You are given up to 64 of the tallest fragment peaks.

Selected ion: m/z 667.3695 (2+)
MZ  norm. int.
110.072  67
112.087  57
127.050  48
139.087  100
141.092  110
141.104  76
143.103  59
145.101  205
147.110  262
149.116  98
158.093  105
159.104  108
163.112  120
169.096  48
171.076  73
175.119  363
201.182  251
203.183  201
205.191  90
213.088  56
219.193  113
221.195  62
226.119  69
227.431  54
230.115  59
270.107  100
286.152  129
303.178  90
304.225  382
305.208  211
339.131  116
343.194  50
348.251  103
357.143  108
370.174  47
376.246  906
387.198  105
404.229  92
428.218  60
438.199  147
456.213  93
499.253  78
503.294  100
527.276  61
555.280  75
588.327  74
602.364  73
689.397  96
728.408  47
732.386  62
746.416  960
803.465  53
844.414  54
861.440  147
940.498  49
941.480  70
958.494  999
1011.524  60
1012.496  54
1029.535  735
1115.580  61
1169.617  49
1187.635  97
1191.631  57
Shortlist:
  (itraq8)-APDGSVVTQR | confident, 99%
Molecular formula: C49[13C]7H96N17[15N]O19
Error: -4.5 ppm
Share of listed intensity explained: 52%
Backbone bonds with an ion: 9 of 9
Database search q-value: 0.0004
Stretches of unproven order: none
Fragment ions: 958.494 y9, 746.416 y7, 376.246 b1, 175.119 y1, 861.440 y8, 286.152 y2-NH3, 357.143 PDGS internal, 387.198 y3-NH3, 158.093 y1-NH3, 348.251 a1, 270.107 PDG internal, 503.294 y4, 689.397 y6, 404.229 y3, 303.178 y2, 555.280 PDGSVV internal, 588.327 b3, 602.364 y5, 941.480 y9-NH3, 732.386 b5, 230.115 TQ internal, 112.087 imm R-NH3, 213.088 PD internal, 844.414 y8-NH3, 940.498 y9-H2O, 728.408 y7-H2O

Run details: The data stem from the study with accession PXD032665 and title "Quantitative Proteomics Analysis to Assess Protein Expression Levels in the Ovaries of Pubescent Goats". The analysed material came from Capra hircus. Sample conditions: strain: Anhui white goat; material: ovary; itraq mix: prepubertal and pubertal ovaries. The protease used was trypsin. Spectra were acquired on Q Exactive HF.